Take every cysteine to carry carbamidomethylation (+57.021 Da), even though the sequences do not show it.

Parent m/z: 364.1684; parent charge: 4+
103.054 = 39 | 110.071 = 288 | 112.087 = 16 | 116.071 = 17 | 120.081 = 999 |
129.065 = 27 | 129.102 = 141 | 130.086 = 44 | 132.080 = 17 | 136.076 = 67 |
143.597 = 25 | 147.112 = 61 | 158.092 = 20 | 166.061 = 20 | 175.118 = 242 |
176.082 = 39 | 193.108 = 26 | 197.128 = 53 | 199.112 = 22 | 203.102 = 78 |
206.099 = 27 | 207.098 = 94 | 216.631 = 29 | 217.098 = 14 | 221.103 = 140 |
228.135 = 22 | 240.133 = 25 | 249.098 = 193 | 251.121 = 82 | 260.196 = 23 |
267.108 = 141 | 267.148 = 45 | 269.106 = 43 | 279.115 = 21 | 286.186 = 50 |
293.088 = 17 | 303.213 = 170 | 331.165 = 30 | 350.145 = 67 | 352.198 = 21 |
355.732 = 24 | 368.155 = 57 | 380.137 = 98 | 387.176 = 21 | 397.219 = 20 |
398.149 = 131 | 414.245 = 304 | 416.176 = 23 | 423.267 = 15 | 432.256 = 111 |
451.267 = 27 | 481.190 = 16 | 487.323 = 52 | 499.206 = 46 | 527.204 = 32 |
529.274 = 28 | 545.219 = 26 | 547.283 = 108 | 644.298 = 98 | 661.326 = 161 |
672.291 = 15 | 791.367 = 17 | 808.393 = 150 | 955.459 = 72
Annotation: 175.118 -> y1, 303.213 -> y2, 432.256 -> y3, 216.631 -> y3++, 547.283 -> y4, 661.326 -> y5, 331.165 -> y5++, 808.393 -> y6, 955.459 -> y7, 368.155 -> b3, 158.092 -> y1-NH3, 286.186 -> y2-NH3, 143.597 -> y2-NH3++, 414.245 -> y3-H2O, 529.274 -> y4-H2O, 644.298 -> y5-NH3, 791.367 -> y6-NH3, 350.145 -> b3-H2O, 481.190 -> b4-H2O, 203.102 -> a2, 249.098 -> int EH-H2O, 251.121 -> int MF-CO, 267.108 -> int EH, 269.106 -> int HM, 279.115 -> int MF, 380.137 -> int EHM-H2O, 398.149 -> int EHM, 416.176 -> int HMF, 545.219 -> int EHMF, 110.071 -> imm. H, 112.087 -> imm. R-NH3, 120.081 -> imm. F
Candidate: TEHMFFNDEKR, probability 0.99
Modifications: none
Molecular formula: C63H92N18O20S
Calculated mass: 1452.6456 Da
Protein match: Pyruvate, phosphate dikinase (HMPREF9195_01459, A0AA87NQM2)
Location: 578-588
Precursor neutral mass: 1452.644 Da

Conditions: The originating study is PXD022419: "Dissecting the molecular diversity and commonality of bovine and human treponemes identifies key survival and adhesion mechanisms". Proteolytic enzyme: trypsin. Instrument: Q Exactive.